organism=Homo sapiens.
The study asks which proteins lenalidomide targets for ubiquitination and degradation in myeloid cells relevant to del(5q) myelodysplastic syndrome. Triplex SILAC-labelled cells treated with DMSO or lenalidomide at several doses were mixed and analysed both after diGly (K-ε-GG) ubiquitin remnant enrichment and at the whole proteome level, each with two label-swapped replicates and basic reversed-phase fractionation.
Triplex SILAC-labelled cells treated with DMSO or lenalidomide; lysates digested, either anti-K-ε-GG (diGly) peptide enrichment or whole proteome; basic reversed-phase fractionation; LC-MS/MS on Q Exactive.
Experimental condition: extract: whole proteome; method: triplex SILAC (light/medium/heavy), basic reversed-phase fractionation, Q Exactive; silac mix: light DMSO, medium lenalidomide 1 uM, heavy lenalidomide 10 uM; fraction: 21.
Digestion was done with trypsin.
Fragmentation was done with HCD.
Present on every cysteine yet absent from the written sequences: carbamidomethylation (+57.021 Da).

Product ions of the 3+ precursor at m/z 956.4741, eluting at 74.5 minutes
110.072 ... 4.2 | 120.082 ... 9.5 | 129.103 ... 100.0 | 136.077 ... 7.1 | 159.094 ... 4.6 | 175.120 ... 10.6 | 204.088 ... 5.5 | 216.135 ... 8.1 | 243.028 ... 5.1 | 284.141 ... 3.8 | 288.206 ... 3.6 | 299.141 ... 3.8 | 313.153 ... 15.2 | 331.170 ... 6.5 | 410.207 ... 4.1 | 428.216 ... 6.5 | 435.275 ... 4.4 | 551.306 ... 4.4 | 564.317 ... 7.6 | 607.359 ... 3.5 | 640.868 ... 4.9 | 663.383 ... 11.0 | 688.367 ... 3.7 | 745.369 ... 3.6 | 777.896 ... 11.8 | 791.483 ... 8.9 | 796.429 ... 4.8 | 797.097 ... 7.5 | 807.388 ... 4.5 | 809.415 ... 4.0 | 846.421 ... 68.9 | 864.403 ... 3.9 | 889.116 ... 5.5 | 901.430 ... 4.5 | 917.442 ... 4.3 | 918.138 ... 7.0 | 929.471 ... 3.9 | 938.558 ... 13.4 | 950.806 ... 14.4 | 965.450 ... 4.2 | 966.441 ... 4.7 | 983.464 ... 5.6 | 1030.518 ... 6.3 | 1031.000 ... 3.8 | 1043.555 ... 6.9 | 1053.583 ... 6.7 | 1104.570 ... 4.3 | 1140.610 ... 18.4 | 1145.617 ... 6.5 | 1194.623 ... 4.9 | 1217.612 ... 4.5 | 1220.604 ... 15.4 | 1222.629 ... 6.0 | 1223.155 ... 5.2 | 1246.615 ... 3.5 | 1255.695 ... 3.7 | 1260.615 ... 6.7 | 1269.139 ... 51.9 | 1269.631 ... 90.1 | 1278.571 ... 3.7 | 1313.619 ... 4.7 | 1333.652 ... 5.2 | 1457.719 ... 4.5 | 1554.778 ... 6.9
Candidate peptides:
  DSKPPGNLKECSPWMSDFKVEFLR [99%]
PTMs: only the fixed ones
Theoretical neutral mass: 2866.3782 Da
Error: +7.8 ppm
Intensity explained: 61%
Source protein: DNA-dependent protein kinase catalytic subunit (PRKDC, P78527)
Taxon: Homo sapiens
Precursor neutral mass: 2866.400 Da
Stretches of unproven order: D1-S2, P5-L8, K9-E10, C11-S12, W14-M15
Peak labels: 1269.631 [y21(2+)+i]; 846.421 [y21(3+)]; 1269.139 [y21(2+)]; 1140.610 [y9]; 1220.604 [y20(2+)]; 313.153 [b3-18]; 950.806 [precursor-17(3+)]; 938.558 [y7]; 777.896 [y12(2+)]; 663.383 [y5]; 175.120 [y1]; 120.082 [immonium F]; 791.483 [y6]; 564.317 [y4]; 1554.778 [y12]; 1053.583 [y8]; 1260.615 [y21-17(2+)]; 428.216 [b4]; 889.116 [y22(3+)]; 1313.619 [b12]; 159.094 [immonium W]; 901.430 [y14(2+)]; 1457.719 [y11]; 435.275 [y3]; 965.450 [b17(2+)]; 410.207 [b4-18]; 809.415 [b8]; 864.403 [b15(2+)]; 288.206 [y2]; 607.359 [internal PPGNLK]
Probable second peptide in the scan: TLGLYGKDQQEAALVDM(ox)VNDGVEDLR [z=3] - 688.367 [y6]; 917.442 [y8]; 1104.570 [b10]; 1278.571 [y11]